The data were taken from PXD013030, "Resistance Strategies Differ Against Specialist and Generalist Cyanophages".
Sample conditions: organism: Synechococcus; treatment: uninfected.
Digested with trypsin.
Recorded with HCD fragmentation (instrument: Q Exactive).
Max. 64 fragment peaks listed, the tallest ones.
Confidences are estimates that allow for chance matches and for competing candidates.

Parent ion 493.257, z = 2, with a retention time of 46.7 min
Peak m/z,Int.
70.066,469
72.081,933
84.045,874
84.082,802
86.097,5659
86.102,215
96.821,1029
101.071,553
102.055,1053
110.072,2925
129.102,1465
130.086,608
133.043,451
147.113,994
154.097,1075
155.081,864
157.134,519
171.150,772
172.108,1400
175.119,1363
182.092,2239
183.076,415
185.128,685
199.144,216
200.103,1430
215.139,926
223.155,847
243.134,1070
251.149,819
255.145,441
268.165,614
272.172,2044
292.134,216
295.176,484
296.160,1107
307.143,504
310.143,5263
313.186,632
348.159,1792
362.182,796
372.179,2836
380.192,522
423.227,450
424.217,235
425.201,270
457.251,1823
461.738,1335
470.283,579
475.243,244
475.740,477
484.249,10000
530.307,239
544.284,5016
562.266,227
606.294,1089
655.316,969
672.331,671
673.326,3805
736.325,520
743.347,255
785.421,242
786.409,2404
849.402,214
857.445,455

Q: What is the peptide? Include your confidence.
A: QALESGQPR
Posterior probability: 99%
Not ruled out: n/a

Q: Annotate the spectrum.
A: 175.12: y1 | 272.17: y2 | 457.25: y4 | 544.28: y5 | 673.33: y6 | 786.41: y7 | 857.45: y8 | 200.10: b2 | 313.19: b3 | 255.15: y2-NH3 | 655.32: y6-H2O | 182.09: b2-H2O | 183.08: b2-NH3 | 295.18: b3-H2O | 296.16: b3-NH3 | 424.22: b4-H2O | 425.20: b4-NH3 | 101.07: a1 | 172.11: a2 | 484.25: parent-H2O²⁺ | 157.13: int AL-CO | 185.13: int AL | 215.14: int LE-CO | 243.13: int LE | 70.07: P immonium | 84.05: E-H2O immonium | 86.10: L/I immonium | 102.06: E immonium

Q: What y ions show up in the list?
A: y1, y2, y4, y5, y6, y7 and y8.

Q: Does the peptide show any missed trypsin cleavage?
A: None present.

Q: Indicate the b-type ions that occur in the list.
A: b2 and b3.